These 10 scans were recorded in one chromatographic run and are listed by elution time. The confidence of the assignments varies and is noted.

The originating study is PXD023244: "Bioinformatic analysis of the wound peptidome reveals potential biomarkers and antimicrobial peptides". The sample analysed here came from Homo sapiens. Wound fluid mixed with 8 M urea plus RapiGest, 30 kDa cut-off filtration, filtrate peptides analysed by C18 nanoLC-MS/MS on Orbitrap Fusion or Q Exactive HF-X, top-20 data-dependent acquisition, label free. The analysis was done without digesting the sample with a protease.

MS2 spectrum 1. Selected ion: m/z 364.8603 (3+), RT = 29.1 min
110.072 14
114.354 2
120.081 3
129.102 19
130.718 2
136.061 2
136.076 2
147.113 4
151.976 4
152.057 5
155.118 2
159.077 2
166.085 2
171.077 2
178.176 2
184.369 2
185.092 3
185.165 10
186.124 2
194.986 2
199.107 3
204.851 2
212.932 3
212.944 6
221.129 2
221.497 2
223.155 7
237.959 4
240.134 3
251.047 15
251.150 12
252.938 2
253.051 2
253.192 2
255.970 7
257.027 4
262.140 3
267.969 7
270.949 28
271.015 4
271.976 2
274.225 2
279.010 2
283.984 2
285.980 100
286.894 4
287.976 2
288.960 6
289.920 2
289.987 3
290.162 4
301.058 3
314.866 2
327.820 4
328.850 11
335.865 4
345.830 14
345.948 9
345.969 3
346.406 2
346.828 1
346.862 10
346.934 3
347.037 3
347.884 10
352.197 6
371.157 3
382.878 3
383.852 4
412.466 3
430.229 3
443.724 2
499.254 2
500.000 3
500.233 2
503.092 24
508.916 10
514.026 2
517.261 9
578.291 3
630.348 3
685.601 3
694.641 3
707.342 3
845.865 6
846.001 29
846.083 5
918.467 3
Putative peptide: not identified

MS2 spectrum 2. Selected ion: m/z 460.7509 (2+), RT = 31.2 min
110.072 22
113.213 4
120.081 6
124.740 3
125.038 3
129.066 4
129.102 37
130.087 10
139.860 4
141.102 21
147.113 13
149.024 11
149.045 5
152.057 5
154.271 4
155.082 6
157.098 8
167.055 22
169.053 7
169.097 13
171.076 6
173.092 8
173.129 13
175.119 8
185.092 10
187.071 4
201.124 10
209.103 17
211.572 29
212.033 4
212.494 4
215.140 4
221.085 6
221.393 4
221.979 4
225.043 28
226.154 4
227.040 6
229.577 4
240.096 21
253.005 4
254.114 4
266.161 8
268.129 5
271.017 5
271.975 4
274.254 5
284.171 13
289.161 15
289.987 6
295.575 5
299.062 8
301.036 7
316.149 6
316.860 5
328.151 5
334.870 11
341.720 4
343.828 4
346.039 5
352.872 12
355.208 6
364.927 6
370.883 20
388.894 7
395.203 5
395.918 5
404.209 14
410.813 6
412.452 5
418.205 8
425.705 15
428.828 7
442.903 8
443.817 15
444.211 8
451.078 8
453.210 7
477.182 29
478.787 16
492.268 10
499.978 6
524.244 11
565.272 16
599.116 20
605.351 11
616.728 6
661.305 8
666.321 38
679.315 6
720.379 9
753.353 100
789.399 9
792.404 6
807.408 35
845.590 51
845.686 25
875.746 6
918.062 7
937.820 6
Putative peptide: LSDLHAHK [0.99]
Annotated peaks: H immonium (110.072) | y1-H2O (129.102) | y1-NH3 (130.087) | y1 (147.113) | a2 (173.129) | b2 (201.124) | y2-H2O (266.161) | y2 (284.171) | b3 (316.149) | y3 (355.208) | y7-H2O 2+ (395.203) | y7 2+ (404.209) | y4 (492.268) | y5 (605.351) | y6 (720.379) | y7-H2O (789.399) | y7 (807.408)

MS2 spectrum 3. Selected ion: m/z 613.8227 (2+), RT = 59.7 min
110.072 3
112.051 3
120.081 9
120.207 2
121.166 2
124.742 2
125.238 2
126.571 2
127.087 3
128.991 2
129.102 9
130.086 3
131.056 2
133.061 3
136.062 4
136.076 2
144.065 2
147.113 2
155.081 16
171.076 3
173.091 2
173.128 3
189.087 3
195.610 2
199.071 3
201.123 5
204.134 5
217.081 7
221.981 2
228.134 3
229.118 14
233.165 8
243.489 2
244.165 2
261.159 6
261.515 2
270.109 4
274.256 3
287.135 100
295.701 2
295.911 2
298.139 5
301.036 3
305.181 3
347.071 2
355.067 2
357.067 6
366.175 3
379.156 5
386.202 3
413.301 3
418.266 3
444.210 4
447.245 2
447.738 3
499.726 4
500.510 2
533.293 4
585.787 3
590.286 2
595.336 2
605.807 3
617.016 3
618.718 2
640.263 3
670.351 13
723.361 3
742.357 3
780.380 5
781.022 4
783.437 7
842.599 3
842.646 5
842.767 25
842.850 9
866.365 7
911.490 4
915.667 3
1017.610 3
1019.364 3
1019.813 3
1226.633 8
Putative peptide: DTVQIHDITGK [0.99]
Annotated peaks: H immonium (110.072) | y1-H2O (129.102) | y1-NH3 (130.086) | y1 (147.113) | a2 (189.087) | b2-H2O (199.071) | y2 (204.134) | b2 (217.081) | b3-H2O (298.139) | y3 (305.181) | y4 (418.266) | b4 (444.210) | y8-H2O 2+ (447.245) | y8-NH3 2+ (447.738) | y5 (533.293) | y6 (670.351) | y7 (783.437) | y8 (911.490) | precursor (1226.633)

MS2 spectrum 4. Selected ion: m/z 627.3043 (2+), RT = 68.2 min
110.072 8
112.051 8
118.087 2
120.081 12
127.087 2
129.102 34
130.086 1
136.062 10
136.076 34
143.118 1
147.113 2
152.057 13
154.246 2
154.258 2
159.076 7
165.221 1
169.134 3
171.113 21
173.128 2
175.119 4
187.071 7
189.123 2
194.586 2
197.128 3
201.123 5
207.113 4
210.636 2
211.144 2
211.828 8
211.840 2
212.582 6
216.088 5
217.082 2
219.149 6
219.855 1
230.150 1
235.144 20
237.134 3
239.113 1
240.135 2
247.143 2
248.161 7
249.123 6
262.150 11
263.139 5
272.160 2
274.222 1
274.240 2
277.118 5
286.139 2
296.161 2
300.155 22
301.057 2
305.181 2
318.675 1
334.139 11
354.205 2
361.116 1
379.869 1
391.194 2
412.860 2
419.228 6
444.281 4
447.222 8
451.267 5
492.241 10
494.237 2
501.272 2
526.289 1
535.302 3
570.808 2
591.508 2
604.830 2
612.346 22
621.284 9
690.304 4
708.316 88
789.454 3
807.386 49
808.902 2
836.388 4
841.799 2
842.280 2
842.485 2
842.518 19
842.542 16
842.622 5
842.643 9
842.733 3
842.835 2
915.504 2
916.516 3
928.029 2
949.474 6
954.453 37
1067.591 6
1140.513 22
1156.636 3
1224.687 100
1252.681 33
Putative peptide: LGEFVSETESR [0.99]
Annotated peaks: F immonium (120.081) | a2 (143.118) | b2 (171.113) | y1 (175.119) | y2 (262.150) | a3 (272.160) | b3 (300.155) | int(GEF) (334.139) | y3 (391.194) | a4 (419.228) | b4 (447.222) | y4 (492.241) | y5 (621.284) | y6-H2O (690.304) | y6 (708.316) | y7 (807.386) | y8 (954.453) | y10 (1140.513)

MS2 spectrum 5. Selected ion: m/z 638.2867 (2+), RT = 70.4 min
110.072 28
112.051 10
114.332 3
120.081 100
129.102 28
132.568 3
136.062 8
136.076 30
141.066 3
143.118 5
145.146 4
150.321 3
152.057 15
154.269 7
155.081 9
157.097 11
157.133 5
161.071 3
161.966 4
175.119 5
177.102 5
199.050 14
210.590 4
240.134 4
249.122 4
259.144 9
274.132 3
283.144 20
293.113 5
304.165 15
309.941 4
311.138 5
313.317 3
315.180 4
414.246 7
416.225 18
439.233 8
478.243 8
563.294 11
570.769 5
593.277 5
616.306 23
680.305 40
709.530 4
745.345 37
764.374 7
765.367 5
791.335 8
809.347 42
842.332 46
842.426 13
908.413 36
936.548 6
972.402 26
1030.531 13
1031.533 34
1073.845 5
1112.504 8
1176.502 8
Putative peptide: VGFYESDVM(+15.99)GR [0.99]
Annotated peaks: F immonium (120.081) | a2 (129.102) | Y immonium (136.076) | b2 (157.097) | y1 (175.119) | int(FY-CO) (283.144) | int(YE) (293.113) | b3 (304.165) | int(FY) (311.138) | y3-CH4SO (315.180) | y4-CH4SO (414.246) | y4 (478.243) | y5 (593.277) | y6-CH4SO (616.306) | y6 (680.305) | y7-CH4SO (745.345) | y7-H2O (791.335) | y7 (809.347) | y8-CH4SO (908.413) | y8 (972.402) | y10-CH4SO (1112.504) | y10 (1176.502)

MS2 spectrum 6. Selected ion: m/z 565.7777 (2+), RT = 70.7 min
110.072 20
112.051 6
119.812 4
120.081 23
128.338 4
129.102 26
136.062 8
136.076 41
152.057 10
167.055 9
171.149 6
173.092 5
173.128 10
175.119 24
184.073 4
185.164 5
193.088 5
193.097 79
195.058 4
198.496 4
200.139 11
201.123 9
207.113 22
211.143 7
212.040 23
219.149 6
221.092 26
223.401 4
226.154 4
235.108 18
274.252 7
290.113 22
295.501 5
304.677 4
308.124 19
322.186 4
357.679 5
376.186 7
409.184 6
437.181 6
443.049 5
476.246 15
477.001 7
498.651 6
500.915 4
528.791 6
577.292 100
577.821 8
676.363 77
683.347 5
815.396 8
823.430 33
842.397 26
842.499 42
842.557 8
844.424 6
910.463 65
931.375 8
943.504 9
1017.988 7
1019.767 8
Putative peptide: GYSFVTTAER [0.98]
Annotated peaks: F immonium (120.081) | Y immonium (136.076) | int(TA) (173.092) | int(VT-CO) (173.128) | y1 (175.119) | a2 (193.097) | int(VT) (201.123) | int(SF-CO) (207.113) | b2 (221.092) | int(SF) (235.108) | b3-H2O (290.113) | b3 (308.124) | b4-H2O (437.181) | y4 (476.246) | y5 (577.292) | y6 (676.363) | y7 (823.430) | y8 (910.463)

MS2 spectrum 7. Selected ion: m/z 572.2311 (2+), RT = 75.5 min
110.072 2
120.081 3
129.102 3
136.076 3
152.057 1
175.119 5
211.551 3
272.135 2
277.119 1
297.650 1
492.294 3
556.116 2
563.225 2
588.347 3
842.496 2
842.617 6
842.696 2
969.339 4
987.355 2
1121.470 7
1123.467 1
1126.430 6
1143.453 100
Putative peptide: no peptide assigned

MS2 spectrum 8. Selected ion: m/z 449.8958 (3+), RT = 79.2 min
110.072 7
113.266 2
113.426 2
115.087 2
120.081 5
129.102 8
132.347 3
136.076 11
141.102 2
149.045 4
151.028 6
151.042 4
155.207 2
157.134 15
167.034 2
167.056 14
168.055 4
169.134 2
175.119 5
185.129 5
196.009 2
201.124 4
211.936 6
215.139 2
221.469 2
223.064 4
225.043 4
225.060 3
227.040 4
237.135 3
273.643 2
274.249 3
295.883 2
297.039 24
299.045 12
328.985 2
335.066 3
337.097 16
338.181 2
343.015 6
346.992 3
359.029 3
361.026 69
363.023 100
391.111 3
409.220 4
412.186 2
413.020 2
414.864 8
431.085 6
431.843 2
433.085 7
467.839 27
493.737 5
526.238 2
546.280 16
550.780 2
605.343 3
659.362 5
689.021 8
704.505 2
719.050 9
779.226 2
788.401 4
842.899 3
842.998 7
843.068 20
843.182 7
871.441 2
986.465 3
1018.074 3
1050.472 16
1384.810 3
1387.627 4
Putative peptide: LALDM(+15.99)EIHAYR [0.99]
Annotated peaks: H immonium (110.072) | Y immonium (136.076) | a2 (157.134) | y1 (175.119) | b2 (185.129) | y4 2+ (273.643) | y2 (338.181) | y3 (409.220) | y4 (546.280) | y5 (659.362) | y6 (788.401) | y7-CH4SO (871.441) | y8-CH4SO (986.465) | y8 (1050.472)

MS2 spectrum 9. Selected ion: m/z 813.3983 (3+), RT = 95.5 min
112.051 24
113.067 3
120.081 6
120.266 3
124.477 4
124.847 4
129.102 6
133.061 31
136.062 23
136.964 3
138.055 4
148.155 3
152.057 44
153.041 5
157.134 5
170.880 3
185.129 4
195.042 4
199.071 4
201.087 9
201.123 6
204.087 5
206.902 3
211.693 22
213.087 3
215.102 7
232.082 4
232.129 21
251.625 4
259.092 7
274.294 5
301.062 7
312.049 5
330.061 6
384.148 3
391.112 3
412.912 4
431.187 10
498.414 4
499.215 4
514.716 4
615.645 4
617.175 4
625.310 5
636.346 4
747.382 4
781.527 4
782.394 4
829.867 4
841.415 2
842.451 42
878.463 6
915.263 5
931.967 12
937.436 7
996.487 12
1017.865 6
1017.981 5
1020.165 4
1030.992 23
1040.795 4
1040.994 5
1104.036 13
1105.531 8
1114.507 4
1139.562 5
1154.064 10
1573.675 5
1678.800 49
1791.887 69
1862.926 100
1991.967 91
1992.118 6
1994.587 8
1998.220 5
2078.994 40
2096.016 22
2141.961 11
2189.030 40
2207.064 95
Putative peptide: KLQHELEEAEERADIAESQVN [0.99]
Annotated peaks: y1 (133.061) | int(IA-CO) (157.134) | int(IA) (185.129) | int(EA) (201.087) | y2-NH3 (215.102) | y2 (232.129) | int(EE) (259.092) | b5 (636.346) | b13 2+ (782.394) | b16 2+ (931.967) | b17 2+ (996.487) | b18-H2O 2+ (1030.992) | b19 2+ (1104.036) | b14 (1678.800) | b15 (1791.887) | b16 (1862.926) | b17 (1991.967) | b18 (2078.994) | b19-H2O (2189.030) | b19 (2207.064)

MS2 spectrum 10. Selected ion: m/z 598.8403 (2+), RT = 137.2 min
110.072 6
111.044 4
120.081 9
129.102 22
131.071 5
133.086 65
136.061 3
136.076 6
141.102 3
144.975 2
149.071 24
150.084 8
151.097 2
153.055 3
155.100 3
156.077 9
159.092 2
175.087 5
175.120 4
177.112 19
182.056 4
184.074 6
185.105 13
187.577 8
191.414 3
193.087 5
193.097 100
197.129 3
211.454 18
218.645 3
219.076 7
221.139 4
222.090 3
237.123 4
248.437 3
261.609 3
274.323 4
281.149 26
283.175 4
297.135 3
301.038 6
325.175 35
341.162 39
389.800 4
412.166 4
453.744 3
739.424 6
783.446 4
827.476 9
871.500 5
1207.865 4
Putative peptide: unidentified